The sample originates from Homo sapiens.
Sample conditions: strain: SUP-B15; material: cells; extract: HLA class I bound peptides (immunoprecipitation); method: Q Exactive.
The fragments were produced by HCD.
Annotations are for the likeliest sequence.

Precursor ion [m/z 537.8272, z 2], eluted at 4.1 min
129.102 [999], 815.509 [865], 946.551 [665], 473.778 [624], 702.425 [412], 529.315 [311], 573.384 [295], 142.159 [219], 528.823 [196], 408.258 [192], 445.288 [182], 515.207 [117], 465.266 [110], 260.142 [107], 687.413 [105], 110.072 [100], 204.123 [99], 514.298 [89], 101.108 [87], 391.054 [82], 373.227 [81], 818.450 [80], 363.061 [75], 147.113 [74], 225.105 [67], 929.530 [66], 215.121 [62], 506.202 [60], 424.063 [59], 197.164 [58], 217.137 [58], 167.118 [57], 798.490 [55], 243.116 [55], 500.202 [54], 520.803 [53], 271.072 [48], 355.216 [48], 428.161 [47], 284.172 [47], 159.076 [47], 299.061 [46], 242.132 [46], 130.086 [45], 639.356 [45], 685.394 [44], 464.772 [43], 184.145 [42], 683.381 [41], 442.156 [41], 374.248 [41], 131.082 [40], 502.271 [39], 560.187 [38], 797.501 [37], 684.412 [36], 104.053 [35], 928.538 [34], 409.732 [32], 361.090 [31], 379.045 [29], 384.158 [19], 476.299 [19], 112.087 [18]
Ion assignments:
a1	101.108
imm. M	104.053
imm. R-NH3	112.087
y1-H2O	129.102
y1-NH3	130.086
y1	147.113
b2-H2O	242.132
b2-NH3	243.116
b2	260.142
b3-H2O	355.216
b3	373.227
y3	374.248
y7++	408.258
y4	445.288
b8++	464.772
y8-NH3++	465.266
y8++	473.778
b4	502.271
prec-H2O++	528.823
prec-NH3++	529.315
y5	573.384
y6-H2O	684.412
y6-NH3	685.394
y6	702.425
y7-H2O	797.501
y7-NH3	798.490
y7	815.509
b8	928.538
y8-NH3	929.530
y8	946.551
Assignment: KMLEKARAK
Assignment confidence: 0.99
Alternatives: -
PTMs: none; Calculated mass: 1073.6379 Da; Error: +1.8 ppm; Share of listed intensity explained: 74%